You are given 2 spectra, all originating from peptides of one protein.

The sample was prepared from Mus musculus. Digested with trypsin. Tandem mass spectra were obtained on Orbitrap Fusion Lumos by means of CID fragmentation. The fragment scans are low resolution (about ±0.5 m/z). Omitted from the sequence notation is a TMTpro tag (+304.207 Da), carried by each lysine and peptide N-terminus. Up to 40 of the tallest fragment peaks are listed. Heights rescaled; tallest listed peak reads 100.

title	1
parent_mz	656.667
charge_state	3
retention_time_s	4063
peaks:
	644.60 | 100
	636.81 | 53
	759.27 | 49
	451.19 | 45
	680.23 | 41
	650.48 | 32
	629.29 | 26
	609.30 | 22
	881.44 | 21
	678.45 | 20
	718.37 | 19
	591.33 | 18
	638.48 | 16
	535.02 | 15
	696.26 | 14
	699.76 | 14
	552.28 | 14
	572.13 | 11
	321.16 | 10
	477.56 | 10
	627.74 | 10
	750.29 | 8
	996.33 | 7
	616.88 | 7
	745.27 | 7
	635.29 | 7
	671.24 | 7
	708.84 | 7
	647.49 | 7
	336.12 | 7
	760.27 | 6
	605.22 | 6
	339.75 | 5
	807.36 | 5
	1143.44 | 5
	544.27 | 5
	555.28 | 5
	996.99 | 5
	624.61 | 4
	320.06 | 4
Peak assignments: 451.19 [y1 +K], 552.28 [y2 +T], 609.30 [y3 +G], 696.26 [y4 +S], 544.27 [y7 2+ +DM(+15.99)E], 605.22 [b3 +DGQ], 718.37 [b4 +L], 881.44 [b5 +Y], 996.33 [b6 +D], 1143.44 [b7 +M(+15.99)], 572.13 [b7 2+], 636.81 [b8 2+ +E], 680.23 [b9 2+ +S], 708.84 [b10 2+ +G], 759.27 [b11 2+ +T], 591.33 [y3-H2O], 678.45 [y4-H2O], 807.36 [y5-H2O], 616.88 [y8-H2O 2+], 627.74 [b8-H2O 2+], 671.24 [b9-H2O 2+], 699.76 [b10-H2O 2+], 750.29 [b11-H2O 2+], 650.48 [precursor-H2O 3+]
Shortlist: {"DGQLYDM(+15.99)ESGTK": 0.99}

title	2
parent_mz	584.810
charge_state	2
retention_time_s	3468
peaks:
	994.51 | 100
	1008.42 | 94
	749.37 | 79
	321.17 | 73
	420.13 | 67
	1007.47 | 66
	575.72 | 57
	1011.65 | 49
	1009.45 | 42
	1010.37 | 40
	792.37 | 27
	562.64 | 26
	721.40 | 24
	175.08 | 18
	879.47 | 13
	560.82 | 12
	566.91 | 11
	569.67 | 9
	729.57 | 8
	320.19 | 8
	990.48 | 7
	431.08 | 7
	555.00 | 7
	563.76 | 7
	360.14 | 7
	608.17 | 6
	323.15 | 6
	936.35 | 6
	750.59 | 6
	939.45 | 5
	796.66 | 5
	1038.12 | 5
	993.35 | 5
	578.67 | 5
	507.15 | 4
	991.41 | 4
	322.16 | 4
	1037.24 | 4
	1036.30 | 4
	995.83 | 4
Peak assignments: 175.08 [y1 +R], 749.37 [y7], 420.13 [b1 +D], 507.15 [b2 +S], 608.17 [b3 +T], 721.40 [b4 +L], 792.37 [b5 +A], 879.47 [b6 +S], 994.51 [b7 +D], 360.14 [y3-NH3], 431.08 [y4-NH3], 575.72 [precursor-H2O 2+]
Shortlist: {"DSTLASDR": 0.99}

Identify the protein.
ATP-dependent DNA helicase Q5 (Recql5, Q8VID5).

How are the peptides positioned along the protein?
DGQLYDMESGTK (615-626), DSTLASDR (876-883).

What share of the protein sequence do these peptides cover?
Together they cover 20 out of 982 residues (2%).